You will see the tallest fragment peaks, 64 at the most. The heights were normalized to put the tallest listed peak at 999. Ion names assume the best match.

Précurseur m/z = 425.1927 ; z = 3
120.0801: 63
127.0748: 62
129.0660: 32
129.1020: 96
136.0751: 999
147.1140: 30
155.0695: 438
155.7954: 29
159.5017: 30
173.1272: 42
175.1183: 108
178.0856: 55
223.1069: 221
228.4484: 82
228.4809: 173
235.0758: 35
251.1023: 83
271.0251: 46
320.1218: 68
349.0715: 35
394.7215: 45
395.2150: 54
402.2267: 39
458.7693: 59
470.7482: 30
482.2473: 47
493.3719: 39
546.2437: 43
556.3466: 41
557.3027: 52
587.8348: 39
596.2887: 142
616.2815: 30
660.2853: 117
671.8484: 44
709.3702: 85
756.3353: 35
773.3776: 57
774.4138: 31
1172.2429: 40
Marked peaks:
175.12: y1
546.24: y4
660.29: y5
773.38: y6
251.10: b2
395.22: y3-CH4SO
482.25: y4-CH4SO
596.29: y5-CH4SO
709.37: y6-CH4SO
756.34: y6-NH3
320.12: b3-H2O
223.11: a2
136.08: Y immonium
Call: YSSYLNSHM(+15.99)R
Confidence in the match: 99%
PTMs: oxidation on M9
Molecular formula: C54H80N16O18S
Monoisotopic mass: 1272.5557 Da
Error: +0.4 ppm
From protein: Zinc finger protein 121 (ZNF121, P58317)
Location: 155-164
Observed mass: 1272.556 Da

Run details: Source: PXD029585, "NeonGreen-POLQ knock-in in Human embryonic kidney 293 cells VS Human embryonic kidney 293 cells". Species of origin: Homo sapiens. The sample: strain: HEK-293T; material: nuclear extract; extract: mNeonGreen-Trap immunoprecipitation. Peptides were produced with trypsin as the protease. Instrument and fragmentation method: Orbitrap Exploris 480, HCD.